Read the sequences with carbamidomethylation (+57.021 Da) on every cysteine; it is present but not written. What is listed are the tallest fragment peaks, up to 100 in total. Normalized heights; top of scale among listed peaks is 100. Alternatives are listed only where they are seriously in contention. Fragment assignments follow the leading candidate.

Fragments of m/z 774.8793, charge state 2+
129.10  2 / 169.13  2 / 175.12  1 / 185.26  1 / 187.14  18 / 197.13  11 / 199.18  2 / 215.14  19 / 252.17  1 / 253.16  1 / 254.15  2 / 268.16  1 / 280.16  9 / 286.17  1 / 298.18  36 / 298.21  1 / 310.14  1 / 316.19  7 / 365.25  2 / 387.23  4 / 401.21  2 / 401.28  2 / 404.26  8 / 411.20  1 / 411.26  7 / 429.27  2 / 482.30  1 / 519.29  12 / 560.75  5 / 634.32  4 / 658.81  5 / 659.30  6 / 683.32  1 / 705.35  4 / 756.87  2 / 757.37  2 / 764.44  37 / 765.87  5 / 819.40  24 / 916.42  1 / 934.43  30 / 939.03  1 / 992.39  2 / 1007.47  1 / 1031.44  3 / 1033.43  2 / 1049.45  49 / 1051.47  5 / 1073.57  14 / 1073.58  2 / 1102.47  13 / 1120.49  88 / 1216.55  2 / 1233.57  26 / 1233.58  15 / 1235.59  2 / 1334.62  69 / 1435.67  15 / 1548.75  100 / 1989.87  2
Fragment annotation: 404.26 [y3+], 519.29 [y4+], 634.32 [y5+], 705.35 [y6+], 819.40 [y7+], 934.43 [y8+], 1049.45 [y9+], 1120.49 [y10+], 560.75 [y10++], 1233.57 [y11+], 1334.62 [y12+], 1435.67 [y13+], 215.14 [b2+], 316.19 [b3+], 429.27 [b4+], 129.10 [y1-H2O+], 916.42 [y8-H2O+], 1031.44 [y9-H2O+], 1102.47 [y10-H2O+], 1216.55 [y11-NH3+], 658.81 [y12-H2O++], 659.30 [y12-NH3++], 197.13 [b2-H2O+], 298.18 [b3-H2O+], 411.26 [b4-H2O+], 482.30 [b5-H2O+], 187.14 [a2+], 401.28 [a4+], 765.87 [precursor-H2O++], 1548.75 [precursor+], 268.16 [internal TLA-H2O], 286.17 [internal TLA], 387.23 [internal TTLA], 401.21 [internal TLAD]
Putative peptide: LTTLADDNADDRTK
Certainty: high, 99%
Modified residues: none | Calculated monoisotopic mass: 1547.7427 Da | Share of listed intensity explained: 84% | Backbone bonds with an ion: 11 of 13 | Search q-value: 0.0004 | Precursor neutral mass: 1547.744 Da | Cleavage: one end was not made by the enzyme | Order taken from the database: R12-K14

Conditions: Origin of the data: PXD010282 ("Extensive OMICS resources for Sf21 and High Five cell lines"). The study covers Spodoptera frugiperda and Trichoplusia ni. Protease: trypsin. The software merged each recognised isotope cluster into one peak at charge 1.